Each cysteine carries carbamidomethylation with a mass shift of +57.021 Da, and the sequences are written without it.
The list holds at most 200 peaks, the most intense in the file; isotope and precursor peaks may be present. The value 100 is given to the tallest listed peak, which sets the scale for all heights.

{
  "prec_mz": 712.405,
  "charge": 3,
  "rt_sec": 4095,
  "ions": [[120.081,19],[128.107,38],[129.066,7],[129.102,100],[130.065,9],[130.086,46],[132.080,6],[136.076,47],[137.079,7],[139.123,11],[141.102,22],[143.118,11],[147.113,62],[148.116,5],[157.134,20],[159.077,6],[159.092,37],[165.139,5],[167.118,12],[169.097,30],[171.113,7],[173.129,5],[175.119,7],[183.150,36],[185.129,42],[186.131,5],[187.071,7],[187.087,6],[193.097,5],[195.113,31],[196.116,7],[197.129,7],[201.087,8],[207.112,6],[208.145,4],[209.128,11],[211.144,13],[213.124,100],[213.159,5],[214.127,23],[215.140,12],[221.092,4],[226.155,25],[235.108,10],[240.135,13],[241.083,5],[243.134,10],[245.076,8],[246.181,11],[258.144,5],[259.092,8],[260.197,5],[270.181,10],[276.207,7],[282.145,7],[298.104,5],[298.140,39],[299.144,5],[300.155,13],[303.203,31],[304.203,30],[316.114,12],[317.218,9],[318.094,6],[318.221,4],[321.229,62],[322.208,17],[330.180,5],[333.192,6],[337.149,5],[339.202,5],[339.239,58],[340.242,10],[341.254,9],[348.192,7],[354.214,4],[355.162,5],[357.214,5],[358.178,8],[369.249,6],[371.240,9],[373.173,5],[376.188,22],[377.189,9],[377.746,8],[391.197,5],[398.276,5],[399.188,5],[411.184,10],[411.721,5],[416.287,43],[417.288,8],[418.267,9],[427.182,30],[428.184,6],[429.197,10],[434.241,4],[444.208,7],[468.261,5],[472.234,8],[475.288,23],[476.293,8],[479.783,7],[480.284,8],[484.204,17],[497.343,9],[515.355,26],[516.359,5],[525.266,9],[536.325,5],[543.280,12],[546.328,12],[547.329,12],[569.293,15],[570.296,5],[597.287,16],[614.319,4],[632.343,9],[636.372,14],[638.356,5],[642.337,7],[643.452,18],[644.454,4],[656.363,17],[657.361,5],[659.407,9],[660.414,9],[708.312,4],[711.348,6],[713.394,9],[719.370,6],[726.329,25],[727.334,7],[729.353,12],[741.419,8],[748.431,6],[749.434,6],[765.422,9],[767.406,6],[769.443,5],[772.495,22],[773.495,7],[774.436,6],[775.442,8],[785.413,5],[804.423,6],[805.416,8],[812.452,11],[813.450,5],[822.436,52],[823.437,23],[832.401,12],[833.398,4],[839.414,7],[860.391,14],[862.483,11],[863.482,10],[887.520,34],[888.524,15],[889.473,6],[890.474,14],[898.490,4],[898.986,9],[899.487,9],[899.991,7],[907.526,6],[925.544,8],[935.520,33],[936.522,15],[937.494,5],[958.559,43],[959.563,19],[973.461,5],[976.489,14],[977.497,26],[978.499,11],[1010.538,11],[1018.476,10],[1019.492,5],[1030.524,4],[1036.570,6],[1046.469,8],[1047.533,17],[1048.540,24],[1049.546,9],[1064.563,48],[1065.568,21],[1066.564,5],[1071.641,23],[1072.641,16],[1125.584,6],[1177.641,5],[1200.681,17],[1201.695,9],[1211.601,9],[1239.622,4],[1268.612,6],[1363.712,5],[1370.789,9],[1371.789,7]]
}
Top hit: KPIPAEEGLELADEKVLGVK
Chance of being right: 99%
Elemental formula: C96H163N23O31
Bond coverage: 16 of 19
From protein: Flagellar filament outer layer protein FlaA, putative (TDE_1409, Q73MU8)
Neutral mass: 2134.193 Da
Ion assignments: y1-H2O = 129.102; y1-NH3 = 130.086; y1 = 147.113; y1 iso1 = 148.116; b2-H2O = 208.145; b2-NH3 = 209.128; b2 = 226.155; y2 = 246.181; int. VLG = 270.181; int. EGL-H2O = 282.145; int. EEG-H2O = 298.104; int. PAE = 298.140; int. PAE iso1 = 299.144; int. EGL = 300.155; y3 = 303.203; int. EEG = 316.114; b3-H2O = 321.229; int. EKV-H2O = 339.202; b3 = 339.239; b3 iso1 = 340.242; int. KVL = 341.254; int. DEK-H2O = 355.162; int. EKV = 357.214; int. VLGV = 369.249; int. DEK = 373.173; y7-H2O++ = 377.746; y4-H2O = 398.276; b8++ = 411.721; y4 = 416.287; y4 iso1 = 417.288; int. PAEE = 427.182; int. PAEE iso1 = 428.184; int. EEGL = 429.197; int. ADEK = 444.208; b9++ = 468.261; y9++ = 479.783; y9++ iso1 = 480.284; int. PAEEG = 484.204; y5 = 515.355; y5 iso1 = 516.359; y10++ = 536.325; int. PAEEGL = 597.287; b6 = 636.372; y6 = 643.452; y6 iso1 = 644.454; y14-H2O++ = 741.419; b7 = 765.422; y7 = 772.495; y7 iso1 = 773.495; b8-H2O = 804.423; b8-NH3 = 805.416; b8 = 822.436; b8 iso1 = 823.437; y8 = 887.520; y8 iso1 = 888.524; y17-NH3++ = 890.474; y17++ = 898.986; y17++ iso1 = 899.487; y17++ iso2 = 899.991; a9 = 907.526; b9 = 935.520; b9 iso1 = 936.522; y9 = 958.559; y9 iso1 = 959.563; a10 = 1036.570; b10-NH3 = 1047.533; b10 = 1064.563; b10 iso1 = 1065.568; b10 iso2 = 1066.564; y10 = 1071.641; y10 iso1 = 1072.641; b11 = 1177.641; y11 = 1200.681; y11 iso1 = 1201.695; b13 = 1363.712; y13 = 1370.789; y13 iso1 = 1371.789

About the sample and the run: Sampled organism(s): Treponema denticola ATCC 35405. Sample details: strain: ATCC 35405. For digestion, trypsin was used. Precursors were fragmented using HCD; instrument: Q Exactive.